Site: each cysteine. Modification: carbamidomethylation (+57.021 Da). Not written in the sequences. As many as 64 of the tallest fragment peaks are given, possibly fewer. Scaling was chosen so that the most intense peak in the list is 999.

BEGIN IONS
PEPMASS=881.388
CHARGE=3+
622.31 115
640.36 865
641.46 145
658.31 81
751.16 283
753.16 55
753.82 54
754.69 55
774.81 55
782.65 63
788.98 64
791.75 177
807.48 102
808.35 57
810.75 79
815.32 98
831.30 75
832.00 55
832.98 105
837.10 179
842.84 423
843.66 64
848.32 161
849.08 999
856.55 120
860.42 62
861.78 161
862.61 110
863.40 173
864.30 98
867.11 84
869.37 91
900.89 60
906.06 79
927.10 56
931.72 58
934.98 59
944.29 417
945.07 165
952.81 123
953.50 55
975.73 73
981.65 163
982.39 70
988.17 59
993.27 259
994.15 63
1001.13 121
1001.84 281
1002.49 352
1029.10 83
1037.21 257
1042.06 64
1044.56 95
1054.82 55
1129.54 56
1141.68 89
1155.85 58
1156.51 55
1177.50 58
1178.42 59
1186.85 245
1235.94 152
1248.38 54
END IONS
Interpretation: TADS(+79.97)DGESGEIKFEDNNLPPLGEK
Reliability: fair, 75%
Close rivals: T(+79.97)ADSDGESGEIKFEDNNLPPLGEK - speculative, 10%; TADSDGES(+79.97)GEIKFEDNNLPPLGEK - speculative, 10%
Localization is not certain.
Peak labels (top candidate): 640.36 (y(6)), 981.65 (y(9)), 751.16 (y(13)++), 807.48 (y(14)++), 944.29 (y(17)++), 1037.21 (y(19)++), 1235.94 (y(22)++), 831.30 (b(15)++), 622.31 (y(6)-H2O), 658.31 (b(7)-H3PO4), 782.65 (b(15)-H3PO4++), 952.81 (b(18)-H3PO4++), 1001.84 (b(18)++ or b(19)-H3PO4++), 849.08 (precursor-H3PO4+++), 641.46 (y(6) isotope)

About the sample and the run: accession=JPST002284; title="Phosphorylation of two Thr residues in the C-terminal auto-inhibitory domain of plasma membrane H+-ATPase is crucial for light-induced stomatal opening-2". The sample was taken from Arabidopsis thaliana. Phosphoproteome analysis of Arabidopsis guard cell protoplasts from wild type and phot1-5 phot2-1 mutant, kept under red light with or without a blue light pulse. The aim is to find which H+-ATPase sites are phosphorylated in response to blue light in a phototropin-dependent way. Sample conditions: material: guard cell protoplasts; extract: phosphopeptide enrichment (HAMMOC titania). The proteins had been digested by trypsin. Instrument: LTQ Orbitrap. Fragments were measured at unit resolution, so match them within 0.5 m/z.